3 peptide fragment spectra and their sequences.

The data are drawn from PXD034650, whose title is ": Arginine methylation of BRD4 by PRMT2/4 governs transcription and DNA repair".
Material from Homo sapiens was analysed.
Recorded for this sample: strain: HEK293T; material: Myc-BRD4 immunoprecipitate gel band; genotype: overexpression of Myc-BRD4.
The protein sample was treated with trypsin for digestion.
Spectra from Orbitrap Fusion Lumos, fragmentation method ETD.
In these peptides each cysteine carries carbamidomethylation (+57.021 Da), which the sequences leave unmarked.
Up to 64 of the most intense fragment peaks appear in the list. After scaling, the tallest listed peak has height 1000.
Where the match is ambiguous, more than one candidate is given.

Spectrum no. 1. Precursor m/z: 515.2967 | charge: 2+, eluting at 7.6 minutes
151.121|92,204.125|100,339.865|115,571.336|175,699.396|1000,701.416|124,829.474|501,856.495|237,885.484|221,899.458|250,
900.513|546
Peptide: KWQQLQAK
Confidence: high
Mass error: +2.1 ppm | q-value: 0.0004 | Precursor neutral mass: 1028.579 Da
Matched peaks:
571.336 → z5
699.396 → z6
885.484 → z7
701.416 → c5
829.474 → c6
900.513 → c7

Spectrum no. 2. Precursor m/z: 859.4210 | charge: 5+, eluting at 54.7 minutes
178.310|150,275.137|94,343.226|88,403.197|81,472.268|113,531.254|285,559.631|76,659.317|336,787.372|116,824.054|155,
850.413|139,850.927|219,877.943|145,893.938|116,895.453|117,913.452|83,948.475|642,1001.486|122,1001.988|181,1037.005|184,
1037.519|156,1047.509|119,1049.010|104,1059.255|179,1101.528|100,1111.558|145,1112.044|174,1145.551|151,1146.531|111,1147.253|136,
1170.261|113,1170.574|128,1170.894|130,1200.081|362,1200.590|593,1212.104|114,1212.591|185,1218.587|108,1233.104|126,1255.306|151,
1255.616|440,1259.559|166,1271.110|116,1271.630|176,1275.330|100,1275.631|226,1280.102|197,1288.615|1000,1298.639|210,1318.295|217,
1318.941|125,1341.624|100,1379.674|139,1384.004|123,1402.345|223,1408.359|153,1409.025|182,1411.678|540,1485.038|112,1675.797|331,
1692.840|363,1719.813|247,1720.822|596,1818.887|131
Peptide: QEQQQQQQQQAAAVAAAATPQAQSSQPQSM[Oxidation]LDQQRELAR
Confidence: fairly high
Mass error: +2.3 ppm | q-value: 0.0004 | Precursor neutral mass: 4292.069 Da
Matched peaks:
343.226 → z3
472.268 → z4
850.413 → z14²⁺
893.938 → z15²⁺
1001.486 → z17²⁺
1037.005 → z18²⁺
1200.081 → z21²⁺
824.054 → z22³⁺
1271.110 → z23²⁺
1212.591 → z34³⁺
1255.306 → z35³⁺
275.137 → c2
403.197 → c3
531.254 → c4
659.317 → c5
787.372 → c6
1001.988 → z17²⁺ M+1
1200.590 → z21²⁺ M+1

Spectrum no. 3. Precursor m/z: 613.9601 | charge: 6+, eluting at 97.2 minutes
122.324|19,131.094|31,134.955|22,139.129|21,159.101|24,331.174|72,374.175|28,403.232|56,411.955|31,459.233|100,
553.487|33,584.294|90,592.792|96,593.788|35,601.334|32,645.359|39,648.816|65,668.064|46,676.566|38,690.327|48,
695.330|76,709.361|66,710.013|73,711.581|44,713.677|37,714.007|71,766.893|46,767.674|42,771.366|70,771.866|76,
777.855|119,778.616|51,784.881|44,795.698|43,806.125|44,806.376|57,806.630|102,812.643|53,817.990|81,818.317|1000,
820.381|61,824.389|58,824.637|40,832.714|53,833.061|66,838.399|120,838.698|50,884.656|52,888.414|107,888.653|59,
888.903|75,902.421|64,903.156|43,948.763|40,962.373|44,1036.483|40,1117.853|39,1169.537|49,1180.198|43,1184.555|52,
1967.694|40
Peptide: KQELEEICHDLEARVEEEEER[Methyl]CQHLQAEK
Confidence: fairly high
Mass error: +3.2 ppm | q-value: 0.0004 | Precursor neutral mass: 3677.717 Da
Matched peaks:
131.094 → z1
331.174 → z3
459.233 → z4
584.294 → z9²⁺
648.816 → z10²⁺
777.855 → z12²⁺
713.677 → z17³⁺
832.714 → z20³⁺
403.232 → c3
645.359 → c5
1184.555 → c9
592.792 → c9²⁺
771.366 → c12²⁺
838.399 → c20³⁺
714.007 → z17³⁺ M+1
771.866 → c12²⁺ M+1